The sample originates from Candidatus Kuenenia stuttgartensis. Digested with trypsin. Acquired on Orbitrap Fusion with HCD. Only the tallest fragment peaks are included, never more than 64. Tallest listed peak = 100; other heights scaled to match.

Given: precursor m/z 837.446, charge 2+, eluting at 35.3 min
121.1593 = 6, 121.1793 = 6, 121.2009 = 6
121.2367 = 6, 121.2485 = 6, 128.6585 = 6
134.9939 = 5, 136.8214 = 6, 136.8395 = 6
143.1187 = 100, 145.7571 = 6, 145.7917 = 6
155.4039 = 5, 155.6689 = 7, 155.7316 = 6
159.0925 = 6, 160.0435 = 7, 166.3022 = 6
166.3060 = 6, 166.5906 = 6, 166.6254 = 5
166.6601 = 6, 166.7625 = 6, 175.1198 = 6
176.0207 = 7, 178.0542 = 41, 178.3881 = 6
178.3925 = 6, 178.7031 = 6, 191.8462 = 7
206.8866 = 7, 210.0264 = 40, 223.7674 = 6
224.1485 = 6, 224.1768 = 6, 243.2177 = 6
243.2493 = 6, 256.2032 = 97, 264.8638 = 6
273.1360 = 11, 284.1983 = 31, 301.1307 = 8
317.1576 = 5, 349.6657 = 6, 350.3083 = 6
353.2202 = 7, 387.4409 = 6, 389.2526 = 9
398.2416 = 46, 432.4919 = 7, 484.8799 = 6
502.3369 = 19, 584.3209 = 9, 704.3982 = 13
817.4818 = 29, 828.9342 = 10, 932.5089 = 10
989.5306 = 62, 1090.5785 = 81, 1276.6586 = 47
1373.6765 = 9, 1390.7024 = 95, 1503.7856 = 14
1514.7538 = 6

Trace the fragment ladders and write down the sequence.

The neutral mass calculated from the precursor m/z 837.446 and charge 2+ is 1672.877 Da.

y ions read from the C-terminal end; the starting point is water plus a proton (19.018):
y1 175.1198: +156.1020 = R
y3 389.2526: +214.1328 = a gap that may be L/I + T (this step gives no order)
y4 502.3369: +113.0843 = L/I
y6 704.3982: +202.0613 = a gap that may be A + M, or D + S (this step gives no order)
y7 817.4818: +113.0836 = L/I
y8 932.5089: +115.0271 = D
y9 989.5306: +57.0217 = G
y10 1090.5785: +101.0479 = T
y11 1276.6586: +186.0801 = W
y12 1390.7024: +114.0438 = N
y13 1503.7856: +113.0832 = L/I
Whole peptide (MH+) minus the last y ion: 170.10 = L/I with the terminal +57.02

Reading the b ions from the N-terminus, with a proton (1.007) as the start:
b? 284.1983: +283.1910 = an unread stretch
b? 398.2416: +114.0433 = N
b? 584.3209: +186.0793 = W

Sequence with mass gaps: [+57.0215]-LLNWTGDL[202.0613 Da]L[214.1328 Da]R. L is written for L/I.

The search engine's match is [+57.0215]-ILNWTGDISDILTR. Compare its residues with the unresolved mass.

- SD: calculated 202.059, observed 202.0613
- LT: calculated 214.132, observed 214.1328
Calculated mass 1672.878 Da; observed 1672.877 Da.

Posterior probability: 0.85
Fragment matches:
* 143.1187 = a(1)+
* 256.2032 = a(2)+
* 1390.7024 = y(12)+
* 1090.5785 = y(10)+
* 989.5306 = y(9)+
* 1276.6586 = y(11)+
* 398.2416 = b(3)+
* 284.1983 = b(2)+
* 817.4818 = y(7)+
* 502.3369 = y(4)+
* 1503.7856 = y(13)+
* 704.3982 = y(6)+
* 273.1360 = NW-CO internal
* 932.5089 = y(8)+
* 828.9342 = p-NH3++
* 1373.6765 = y(12)-NH3+
* 389.2526 = y(3)+
* 584.3209 = b(4)+
* 301.1307 = NW internal
* 159.0925 = imm W
* 175.1198 = y(1)+